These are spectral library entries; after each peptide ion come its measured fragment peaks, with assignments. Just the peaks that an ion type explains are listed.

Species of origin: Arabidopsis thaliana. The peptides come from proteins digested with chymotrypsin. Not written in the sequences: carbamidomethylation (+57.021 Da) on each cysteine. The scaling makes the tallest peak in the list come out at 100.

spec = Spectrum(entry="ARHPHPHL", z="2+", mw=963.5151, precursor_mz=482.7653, mzs=np.array([599.316, 964.523, 366.213, 571.320, 805.438, 833.425, 269.160, 235.121, 348.179, 696.364, 365.212, 485.264, 462.257, 473.758, 300.166, 348.201, 474.252, 445.231, 228.146, 447.250, 582.291, 737.385, 668.377, 408.706, 408.215]), intensities=np.array([100.0, 73.9, 42.2, 37.2, 21.7, 12.1, 12.1, 9.0, 7.2, 5.3, 5.1, 3.3, 3.2, 2.8, 2.5, 2.5, 2.5, 2.1, 2.0, 1.9, 1.7, 1.6, 1.5, 1.4, 1.4]), assignment=["b5", "precursor", "y3", "a5", "a7", "b7", "y2", "internal HP", "b3-NH3", "b6", "b3", "y4-H2O", "b4", "precursor-H2O^2+", "b5^2+", "y3-H2O", "precursor-NH3^2+", "b4-NH3", "b2", "y7^2+", "b5-NH3", "y6", "a6", "b7-NH3^2+", "b7-H2O^2+"])
Certainty: 99%

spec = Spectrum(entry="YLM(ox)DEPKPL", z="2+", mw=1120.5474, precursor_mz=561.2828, mzs=np.array([845.402, 958.495, 698.373, 392.110, 894.494, 781.412, 249.163, 668.259, 604.265, 454.301, 583.340, 565.336, 229.158]), intensities=np.array([100.0, 58.6, 53.4, 23.7, 21.3, 21.2, 18.8, 18.1, 17.7, 17.1, 15.7, 15.0, 13.3]), assignment=["y7", "y8", "y6", "internal M(ox)DE", "y8-CH4SO", "y7-CH4SO", "a2", "b5", "b5-CH4SO", "y4", "y5", "y5-H2O", "y2"])
Certainty: 99%